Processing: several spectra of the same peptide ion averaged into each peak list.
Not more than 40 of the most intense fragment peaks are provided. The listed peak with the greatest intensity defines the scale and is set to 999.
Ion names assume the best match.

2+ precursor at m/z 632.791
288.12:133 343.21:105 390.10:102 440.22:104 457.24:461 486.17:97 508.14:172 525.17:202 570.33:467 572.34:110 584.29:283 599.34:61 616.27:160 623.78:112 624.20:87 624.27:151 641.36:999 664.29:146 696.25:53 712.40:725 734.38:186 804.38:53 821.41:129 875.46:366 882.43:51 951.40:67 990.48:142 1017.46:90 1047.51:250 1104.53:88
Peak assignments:
343.21	y3
390.10	b4
440.22	y4-NH3
457.24	y4
570.33	y5
623.78	p-H2O 2+
624.20	b6
624.27	p-NH3 2+
641.36	y6
712.40	y7
875.46	y8
990.48	y9
1047.51	y10
1104.53	y11
Likeliest peptide: C[Carbamidomethyl]GGDYAAINPAR 99%
Elemental formula: C52H81N17O18S; Calculated mass: 1263.5666 Da; Intensity explained: 68%; Stretches of unproven order: P10-R12

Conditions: Species sampled: Zea mays. Fragmented using CID.